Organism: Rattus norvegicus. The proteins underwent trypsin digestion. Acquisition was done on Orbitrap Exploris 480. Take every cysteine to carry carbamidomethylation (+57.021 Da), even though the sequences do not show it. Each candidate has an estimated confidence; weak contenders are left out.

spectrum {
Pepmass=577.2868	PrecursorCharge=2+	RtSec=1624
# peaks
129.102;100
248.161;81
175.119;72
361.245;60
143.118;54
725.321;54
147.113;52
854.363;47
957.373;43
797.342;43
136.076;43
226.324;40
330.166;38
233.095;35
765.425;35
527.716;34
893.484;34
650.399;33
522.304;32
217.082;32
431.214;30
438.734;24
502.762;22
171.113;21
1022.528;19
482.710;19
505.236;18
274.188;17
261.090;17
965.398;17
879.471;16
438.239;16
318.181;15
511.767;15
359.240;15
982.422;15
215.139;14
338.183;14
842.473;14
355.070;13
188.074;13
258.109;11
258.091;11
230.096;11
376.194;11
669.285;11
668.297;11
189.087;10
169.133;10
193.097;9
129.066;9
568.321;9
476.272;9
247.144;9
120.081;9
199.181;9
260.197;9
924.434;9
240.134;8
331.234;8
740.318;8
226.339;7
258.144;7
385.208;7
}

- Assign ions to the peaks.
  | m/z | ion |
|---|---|
| 136.076 | Imm-Y |
| 175.119 | y1+ |
| 233.095 | a2+ |
| 261.090 | b2+ |
| 359.240 | y3+ |
| 438.239 | y7-H2O++ |
| 438.734 | y7-NH3++ |
| 502.762 | y8-H2O++ |
| 511.767 | y8++ |
| 522.304 | y4+ |
| 650.399 | y5+ |
| 765.425 | y6+ |
| 893.484 | y7+ |
| 1022.528 | y8+ |

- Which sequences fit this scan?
  MEQDKYALR 0.99

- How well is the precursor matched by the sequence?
  By calculation the m/z is 577.2871, which means an error of -0.6 ppm.

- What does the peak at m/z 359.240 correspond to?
  The peak at m/z 359.240 is the ion y3+, which here means the last 3 residues (ALR), charge 1+.

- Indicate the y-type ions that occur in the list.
  y1, y3, y4, y5, y6, y7 and y8.

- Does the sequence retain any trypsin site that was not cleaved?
  The missed-cleavage count is 1, with no cut after K5.